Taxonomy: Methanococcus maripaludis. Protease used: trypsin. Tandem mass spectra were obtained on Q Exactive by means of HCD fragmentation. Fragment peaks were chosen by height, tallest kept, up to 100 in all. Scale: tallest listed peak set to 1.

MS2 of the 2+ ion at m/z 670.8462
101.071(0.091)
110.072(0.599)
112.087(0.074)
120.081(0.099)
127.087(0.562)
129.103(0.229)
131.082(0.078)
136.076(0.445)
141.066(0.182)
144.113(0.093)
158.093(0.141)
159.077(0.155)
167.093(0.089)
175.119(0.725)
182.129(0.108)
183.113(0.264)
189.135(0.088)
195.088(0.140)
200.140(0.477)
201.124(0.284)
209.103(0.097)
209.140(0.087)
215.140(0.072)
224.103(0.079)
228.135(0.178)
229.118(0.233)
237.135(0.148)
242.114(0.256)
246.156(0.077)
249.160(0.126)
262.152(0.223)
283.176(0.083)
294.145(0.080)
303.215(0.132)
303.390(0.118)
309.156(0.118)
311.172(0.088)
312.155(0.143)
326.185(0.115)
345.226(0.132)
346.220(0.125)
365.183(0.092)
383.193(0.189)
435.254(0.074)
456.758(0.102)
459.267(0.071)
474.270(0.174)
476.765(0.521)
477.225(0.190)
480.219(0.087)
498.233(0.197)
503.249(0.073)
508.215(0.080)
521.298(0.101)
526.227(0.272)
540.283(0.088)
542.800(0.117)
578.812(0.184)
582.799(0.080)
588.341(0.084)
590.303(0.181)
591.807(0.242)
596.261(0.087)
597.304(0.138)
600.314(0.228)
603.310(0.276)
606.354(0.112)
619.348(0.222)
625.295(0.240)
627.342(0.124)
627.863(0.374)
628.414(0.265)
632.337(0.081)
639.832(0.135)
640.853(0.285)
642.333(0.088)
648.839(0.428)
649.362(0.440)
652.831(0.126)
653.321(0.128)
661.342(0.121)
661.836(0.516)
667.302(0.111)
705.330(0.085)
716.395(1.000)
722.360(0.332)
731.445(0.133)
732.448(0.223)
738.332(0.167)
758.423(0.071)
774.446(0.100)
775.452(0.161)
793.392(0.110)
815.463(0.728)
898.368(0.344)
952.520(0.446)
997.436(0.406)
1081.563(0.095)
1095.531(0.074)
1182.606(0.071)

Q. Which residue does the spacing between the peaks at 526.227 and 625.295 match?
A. Difference 99.068, in line with valine (V) (residue mass 99.068).

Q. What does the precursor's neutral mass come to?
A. Neutral mass: 1339.678 Da; formula: (m/z − 1.00728) × 2.

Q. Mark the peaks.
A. 175.119 is y1 +R | 246.156 is y2 +A | 345.226 is y3 +V | 474.270 is y4 +E | 603.310 is y5 +E | 716.395 is y6 +I | 815.463 is y7 +V | 952.520 is y8 +H | 476.765 is y8^2+ | 1081.563 is y9 +E | 1182.606 is y10 +T | 591.807 is y10^2+ | 642.333 is y11^2+ +T | 159.077 is b2 +GT | 526.227 is b5 +TEH | 625.295 is b6 +V | 1095.531 is b10 | 158.093 is y1-17 | 582.799 is y10-18^2+ | 141.066 is b2-18 | 242.114 is b3-18 | 508.215 is b5-18 | 131.082 is a2 | 498.233 is a5 | 597.304 is a6 | 661.836 is prec-18^2+ | 110.072 is immonium H | 112.087 is immonium R-17

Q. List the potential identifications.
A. GTTEHVIEEVAR, 0.99

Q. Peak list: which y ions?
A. y1, y2, y3, y4, y5, y6, y7, y8, y9, y10 and y11.

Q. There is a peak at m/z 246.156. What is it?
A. m/z 246.156 corresponds to y2, i.e. the last 2 residues (AR), charge 1+.

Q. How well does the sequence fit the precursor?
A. The calculated m/z comes out at 670.8439, for an error of +3.5 ppm.